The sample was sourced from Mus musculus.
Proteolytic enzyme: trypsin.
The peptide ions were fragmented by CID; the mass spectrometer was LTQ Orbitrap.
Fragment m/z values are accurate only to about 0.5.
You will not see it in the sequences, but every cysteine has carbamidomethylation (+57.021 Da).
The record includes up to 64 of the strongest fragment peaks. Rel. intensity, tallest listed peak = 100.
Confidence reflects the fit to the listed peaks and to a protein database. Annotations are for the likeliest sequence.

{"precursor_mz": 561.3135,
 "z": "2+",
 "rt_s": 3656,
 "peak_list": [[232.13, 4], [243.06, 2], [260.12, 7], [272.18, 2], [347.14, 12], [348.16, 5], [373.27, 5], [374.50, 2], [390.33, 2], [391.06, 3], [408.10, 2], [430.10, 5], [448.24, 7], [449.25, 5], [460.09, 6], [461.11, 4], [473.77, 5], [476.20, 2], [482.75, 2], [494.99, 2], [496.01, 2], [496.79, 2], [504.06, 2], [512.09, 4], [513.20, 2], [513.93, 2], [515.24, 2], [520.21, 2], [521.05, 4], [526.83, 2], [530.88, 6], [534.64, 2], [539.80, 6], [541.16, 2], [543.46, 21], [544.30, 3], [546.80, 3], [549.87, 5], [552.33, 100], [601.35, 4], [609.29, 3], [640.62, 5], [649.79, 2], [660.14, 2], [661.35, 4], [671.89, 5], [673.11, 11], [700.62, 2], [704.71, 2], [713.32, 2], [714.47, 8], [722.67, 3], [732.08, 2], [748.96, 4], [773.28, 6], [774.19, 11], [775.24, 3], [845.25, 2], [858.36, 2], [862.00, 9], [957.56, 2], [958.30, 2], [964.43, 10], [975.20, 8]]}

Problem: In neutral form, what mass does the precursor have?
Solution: (m/z − 1.00728) × 2 = 1120.612 Da.

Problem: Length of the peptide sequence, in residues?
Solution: 9 amino acid residues.

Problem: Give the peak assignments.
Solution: y2 260.12 | y3 373.27 | y5 601.35 | y6 714.47 | y8 964.43 | b4 521.05 | b8 975.20 | b3-NH3 391.06 | precursor-H2O++ 552.33

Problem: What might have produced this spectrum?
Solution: [Carbamyl]-NSYLEVLLK (prob. 0.85); alternatively something else (prob. 0.15)

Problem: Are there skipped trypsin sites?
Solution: No, none.

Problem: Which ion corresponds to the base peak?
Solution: The peak at m/z 552.33 is precursor-H2O++: the whole peptide after loss of water.

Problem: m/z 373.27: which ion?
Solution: The peak at m/z 373.27 is the ion y3, which here means the last 3 residues (LLK), charge 1+.

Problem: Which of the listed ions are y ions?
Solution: y2, y3, y5, y6 and y8.